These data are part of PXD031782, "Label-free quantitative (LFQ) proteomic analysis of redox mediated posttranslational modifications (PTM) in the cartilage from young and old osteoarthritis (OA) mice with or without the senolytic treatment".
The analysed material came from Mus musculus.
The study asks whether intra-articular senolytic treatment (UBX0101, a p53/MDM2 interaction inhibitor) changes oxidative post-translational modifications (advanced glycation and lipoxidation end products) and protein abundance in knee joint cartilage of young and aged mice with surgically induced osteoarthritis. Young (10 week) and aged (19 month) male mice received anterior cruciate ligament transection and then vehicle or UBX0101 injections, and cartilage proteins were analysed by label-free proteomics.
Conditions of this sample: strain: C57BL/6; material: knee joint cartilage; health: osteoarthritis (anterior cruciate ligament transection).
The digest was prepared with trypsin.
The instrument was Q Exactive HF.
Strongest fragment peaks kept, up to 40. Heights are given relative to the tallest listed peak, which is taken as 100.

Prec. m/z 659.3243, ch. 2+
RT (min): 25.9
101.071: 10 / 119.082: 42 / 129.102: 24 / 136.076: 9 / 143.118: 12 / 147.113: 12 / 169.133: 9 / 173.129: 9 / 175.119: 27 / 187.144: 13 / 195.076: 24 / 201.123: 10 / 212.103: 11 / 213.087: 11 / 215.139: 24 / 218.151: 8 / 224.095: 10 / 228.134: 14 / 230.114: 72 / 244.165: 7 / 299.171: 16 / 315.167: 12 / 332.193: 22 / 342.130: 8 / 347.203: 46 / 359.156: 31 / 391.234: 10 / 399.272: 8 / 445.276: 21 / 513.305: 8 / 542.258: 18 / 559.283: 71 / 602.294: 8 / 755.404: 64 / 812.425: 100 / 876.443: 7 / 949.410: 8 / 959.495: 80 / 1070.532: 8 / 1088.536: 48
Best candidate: TQEFGPVPDTAR
ID confidence: near certain
Elemental formula: C57H88N16O20 | Calculated mass: 1316.6361 Da | Share of listed intensity explained: 64% | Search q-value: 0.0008 | From protein: Aconitate hydratase, mitochondrial (Aco2, Q99KI0) | Position in protein: 637-648 | Taxon: Mus musculus | Precursor neutral mass: 1316.634 Da | Cleavage: one end was not made by the enzyme | Residues the ladder does not order: T1-Q2, P6-V7, P8-D9, T10-A11
Identified fragments:
812.425 → y8
959.495 → y9
230.114 → b2
559.283 → y5
755.404 → y7
1088.536 → y10
347.203 → y3
359.156 → b3
175.119 → y1
542.258 → y5-NH3
213.087 → b2-NH3
212.103 → b2-H2O
101.071 → imm Q
1070.532 → y10-H2O
342.130 → b3-NH3